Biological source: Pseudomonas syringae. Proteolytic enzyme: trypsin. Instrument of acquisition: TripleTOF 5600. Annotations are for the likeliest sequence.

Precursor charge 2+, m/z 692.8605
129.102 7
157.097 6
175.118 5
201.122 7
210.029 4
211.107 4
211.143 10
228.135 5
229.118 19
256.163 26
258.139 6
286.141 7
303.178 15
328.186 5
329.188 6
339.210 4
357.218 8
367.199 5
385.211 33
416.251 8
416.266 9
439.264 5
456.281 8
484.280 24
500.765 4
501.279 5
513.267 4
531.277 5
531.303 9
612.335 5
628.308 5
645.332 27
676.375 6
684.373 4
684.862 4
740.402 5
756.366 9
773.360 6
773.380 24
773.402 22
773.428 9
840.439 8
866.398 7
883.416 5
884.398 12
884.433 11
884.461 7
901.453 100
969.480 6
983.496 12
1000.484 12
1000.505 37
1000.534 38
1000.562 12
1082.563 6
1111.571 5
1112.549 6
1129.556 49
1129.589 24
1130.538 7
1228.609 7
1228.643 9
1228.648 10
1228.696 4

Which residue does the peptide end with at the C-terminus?
Arginine (R).

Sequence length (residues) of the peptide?
The peptide has 12 residues.

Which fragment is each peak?
y(1) +R 175.118, y(2) +Q 303.178, y(3) +I 416.266, y(5) +ND 645.332, y(6) +Q 773.380, y(7) +Q 901.453, y(8) +V 1000.505, y(8)(2+) 500.765, y(9) +E 1129.556, y(10) +V 1228.643, b(2) +GV 157.097, b(3) +V 256.163, b(4) +E 385.211, b(5) +V 484.280, b(6) +Q 612.335, b(7) +Q 740.402, b(9) +ND 969.480, b(10) +I 1082.563, y(5)-17 628.308, y(6)-17 756.366, y(7)-17 884.433, y(8)-17 983.496, y(9)-18 1111.571, y(9)-17 1112.549, b(4)-18 367.199, a(2) 129.102, a(4) 357.218, a(5) 456.281, internal VE-18 211.107, internal VQ 228.135, internal VE 229.118, internal VVE 328.186

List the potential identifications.
GVVEVQQNDIQR
Confidence: very strong, 99%

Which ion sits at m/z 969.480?
The identity of the m/z 969.480 peak is b(9): the first 9 residues (GVVEVQQND), charge 1+.

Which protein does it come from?
Cell division coordinator CpoB (cpoB, Q4ZWK4), residues 55 to 66.

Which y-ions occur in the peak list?
y1, y2, y3, y5, y6, y7, y8, y9 and y10.